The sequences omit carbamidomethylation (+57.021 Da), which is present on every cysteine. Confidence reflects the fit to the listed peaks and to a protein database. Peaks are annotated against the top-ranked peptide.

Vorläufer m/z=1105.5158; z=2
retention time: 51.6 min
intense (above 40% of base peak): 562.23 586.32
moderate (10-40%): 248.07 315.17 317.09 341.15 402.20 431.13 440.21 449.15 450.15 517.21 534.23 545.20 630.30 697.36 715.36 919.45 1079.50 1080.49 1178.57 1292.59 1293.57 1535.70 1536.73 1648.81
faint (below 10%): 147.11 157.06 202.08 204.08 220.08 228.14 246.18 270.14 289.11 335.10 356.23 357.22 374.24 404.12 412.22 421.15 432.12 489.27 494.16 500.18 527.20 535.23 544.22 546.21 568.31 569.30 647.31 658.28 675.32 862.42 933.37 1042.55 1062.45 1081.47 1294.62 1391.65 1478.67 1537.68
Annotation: 147.11 (y1+), 202.08 (int(SN)), 220.08 (a2+), 228.14 (int(NI)), 246.18 (y2+), 248.07 (b2+), 289.11 (int(SSN)), 315.17 (int(SNI)), 317.09 (b3-H2O+), 335.10 (b3+), 341.15 (int(PDQ)), 356.23 (y3-H2O+), 357.22 (y3-NH3+), 374.24 (y3+), 402.20 (int(SSNI)), 431.13 (b4-H2O+), 432.12 (b4-NH3+), 440.21 (int(PDQV)), 449.15 (b4+), 489.27 (y4+), 534.23 (a5+), 544.22 (b5-H2O+), 545.20 (b5-NH3+), 562.23 (b5+), 568.31 (y5-H2O+), 569.30 (y5-NH3+), 586.32 (y5+), 658.28 (b6-NH3+), 675.32 (b6+), 697.36 (y6-H2O+), 715.36 (y6+), 862.42 (y7+), 919.45 (y8+), 1062.45 (y9-NH3+), 1079.50 (y9+), 1178.57 (y10+), 1292.59 (y11+), 1391.65 (y12+), 1478.67 (y13+), 1535.70 (y14+), 1648.81 (y15+)
Best candidate: CSSNILGSVNVCGFEPDQVK (near certain)
Modifications: only the fixed ones; Matched intensity: 78%; Cleavages seen: 18 of 19; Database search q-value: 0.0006; Protein: Outer dense fiber protein 1 (ODF1, Q14990); Position in protein: 121-140; Taxon: Homo sapiens

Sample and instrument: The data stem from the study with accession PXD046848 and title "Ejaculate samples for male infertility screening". The sample under study is from Homo sapiens. The study compares the proteome of whole ejaculate with the proteomes of seminal plasma and spermatozoa separated from the same ejaculate. The aim is to judge whether ejaculate can serve as a simple specimen for protein markers of male fertility. Semen came from three healthy normozoospermic fertile donors; each fraction was measured by label-free shotgun proteomics with technical replicate injections. Sample details: material: spermatozoa; clinical group: healthy normozoospermic fertile. The digestion used trypsin. Spectra from Q Exactive HF.